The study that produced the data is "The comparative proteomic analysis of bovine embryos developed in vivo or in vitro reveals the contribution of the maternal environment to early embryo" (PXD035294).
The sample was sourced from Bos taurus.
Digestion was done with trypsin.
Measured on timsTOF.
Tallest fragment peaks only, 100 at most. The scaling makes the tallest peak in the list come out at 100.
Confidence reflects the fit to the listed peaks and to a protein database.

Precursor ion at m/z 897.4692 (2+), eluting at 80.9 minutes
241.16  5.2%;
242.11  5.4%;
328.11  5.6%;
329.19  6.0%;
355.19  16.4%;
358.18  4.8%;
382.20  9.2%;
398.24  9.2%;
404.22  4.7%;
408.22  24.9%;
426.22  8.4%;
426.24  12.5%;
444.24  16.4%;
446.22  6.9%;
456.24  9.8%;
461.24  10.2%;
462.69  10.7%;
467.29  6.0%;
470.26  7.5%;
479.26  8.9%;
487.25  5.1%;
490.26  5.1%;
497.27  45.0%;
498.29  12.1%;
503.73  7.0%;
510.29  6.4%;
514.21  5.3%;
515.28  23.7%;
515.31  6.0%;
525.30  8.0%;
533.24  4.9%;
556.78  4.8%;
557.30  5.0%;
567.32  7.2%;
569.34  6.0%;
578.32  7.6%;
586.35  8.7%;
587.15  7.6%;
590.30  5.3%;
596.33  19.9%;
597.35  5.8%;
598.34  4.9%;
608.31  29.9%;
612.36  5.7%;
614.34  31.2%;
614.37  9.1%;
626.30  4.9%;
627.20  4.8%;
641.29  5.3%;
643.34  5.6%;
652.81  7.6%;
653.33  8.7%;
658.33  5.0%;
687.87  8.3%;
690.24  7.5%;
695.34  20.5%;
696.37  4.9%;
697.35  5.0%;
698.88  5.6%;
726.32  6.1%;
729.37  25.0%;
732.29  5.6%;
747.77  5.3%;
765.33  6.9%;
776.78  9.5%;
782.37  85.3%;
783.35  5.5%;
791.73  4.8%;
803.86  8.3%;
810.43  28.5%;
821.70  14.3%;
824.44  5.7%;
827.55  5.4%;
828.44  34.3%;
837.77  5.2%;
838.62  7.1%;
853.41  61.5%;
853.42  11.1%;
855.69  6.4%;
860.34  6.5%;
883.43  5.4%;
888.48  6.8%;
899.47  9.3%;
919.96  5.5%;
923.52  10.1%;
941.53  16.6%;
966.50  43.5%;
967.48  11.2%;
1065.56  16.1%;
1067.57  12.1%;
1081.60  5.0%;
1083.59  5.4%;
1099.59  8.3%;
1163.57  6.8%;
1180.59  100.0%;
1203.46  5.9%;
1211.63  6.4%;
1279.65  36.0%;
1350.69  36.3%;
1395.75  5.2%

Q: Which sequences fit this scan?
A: ATASLAVDVIASSFGQTR
Probability correct: 98%

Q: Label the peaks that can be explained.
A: 1180.59 (y11), 782.37 (y7), 497.27 (b6-H2O), 966.50 (y9), 1350.69 (y13), 1279.65 (y12), 828.44 (b9), 614.34 (b7), 608.31 (y5), 810.43 (b9-H2O), 729.37 (b8), 515.28 (b6), 695.34 (y6), 596.33 (b7-H2O), 941.53 (b10), 444.24 (b5), 1065.56 (y10), 426.24 (b5-H2O), 853.42 (y8), 461.24 (y4), 923.52 (b10-H2O), 586.35 (a7), 1099.59 (b12), 765.33 (y7-NH3), 888.48 (parent-H2O++), 1163.57 (y11-NH3), 590.30 (y5-H2O), 404.22 (y3)